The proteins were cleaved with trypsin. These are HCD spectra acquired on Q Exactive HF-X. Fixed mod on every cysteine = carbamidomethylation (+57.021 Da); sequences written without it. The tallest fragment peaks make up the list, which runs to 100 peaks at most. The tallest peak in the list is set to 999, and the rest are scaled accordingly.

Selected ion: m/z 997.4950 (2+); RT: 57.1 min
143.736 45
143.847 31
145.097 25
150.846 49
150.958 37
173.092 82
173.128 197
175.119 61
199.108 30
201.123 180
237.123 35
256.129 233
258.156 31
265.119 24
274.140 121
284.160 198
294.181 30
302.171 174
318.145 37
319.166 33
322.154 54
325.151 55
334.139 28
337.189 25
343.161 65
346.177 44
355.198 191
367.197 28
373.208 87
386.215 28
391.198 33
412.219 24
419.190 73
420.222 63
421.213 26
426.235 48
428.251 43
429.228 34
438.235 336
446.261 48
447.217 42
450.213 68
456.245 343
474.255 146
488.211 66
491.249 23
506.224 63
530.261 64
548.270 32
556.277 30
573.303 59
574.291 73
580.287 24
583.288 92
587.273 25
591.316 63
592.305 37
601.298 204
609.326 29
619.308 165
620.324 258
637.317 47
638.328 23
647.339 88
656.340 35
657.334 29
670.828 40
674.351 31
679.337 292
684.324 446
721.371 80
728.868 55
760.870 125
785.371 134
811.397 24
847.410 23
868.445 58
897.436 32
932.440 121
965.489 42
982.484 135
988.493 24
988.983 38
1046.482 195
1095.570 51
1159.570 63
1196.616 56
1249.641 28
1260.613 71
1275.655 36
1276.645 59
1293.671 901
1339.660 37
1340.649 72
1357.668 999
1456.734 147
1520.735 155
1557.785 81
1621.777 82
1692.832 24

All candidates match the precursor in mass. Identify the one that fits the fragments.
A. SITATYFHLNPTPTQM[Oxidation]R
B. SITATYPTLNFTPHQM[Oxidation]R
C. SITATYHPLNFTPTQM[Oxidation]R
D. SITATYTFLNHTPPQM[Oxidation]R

B, namely SITATYPTLNFTPHQM[Oxidation]R. Matches among the b and y ions: 16 for A, 23 for B, 16 for C and 17 for D.

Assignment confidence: 0.99
Peak labels: 145.097 = TA-CO internal, 173.092 = TA internal, 173.128 = a2+, 175.119 = y1+, 199.108 = PT internal, 201.123 = b2+, 237.123 = TY-CO internal, 256.129 = TAT-H2O internal, 258.156 = y2-CH4SO+, 265.119 = TY internal, 274.140 = TAT internal, 284.160 = b3-H2O+, 302.171 = b3+, 322.154 = y2+, 346.177 = FTP internal, 355.198 = b4-H2O+, 373.208 = b4+, 386.215 = y3-CH4SO+, 426.235 = PTLN internal, 446.261 = a5+, 450.213 = y3+, 456.245 = b5-H2O+, 474.255 = b5+, 573.303 = PTLNF internal, 580.287 = y9++, 587.273 = y4+, 609.326 = a6+, 619.308 = b6-H2O+, 620.324 = y5-CH4SO+, 637.317 = b6+, 647.339 = y11-CH4SO++, 670.828 = y11-NH3++, 674.351 = PTLNFT internal, 679.337 = y11++, 684.324 = y5+, 721.371 = y6-CH4SO+, 728.868 = y12-CH4SO++, 760.870 = y12++, 785.371 = y6+, 811.397 = y13++, 868.445 = y7-CH4SO+, 897.436 = y15++, 932.440 = y7+, 965.489 = prec-CH4SO++, 982.484 = y8-CH4SO+, 988.493 = prec-H2O++, 988.983 = prec-NH3++, 1046.482 = y8+, 1095.570 = y9-CH4SO+, 1159.570 = y9+, 1196.616 = y10-CH4SO+, 1260.613 = y10+, 1293.671 = y11-CH4SO+, 1339.660 = y11-H2O+, 1340.649 = y11-NH3+, 1357.668 = y11+, 1456.734 = y12-CH4SO+, 1520.735 = y12+, 1557.785 = y13-CH4SO+, 1621.777 = y13+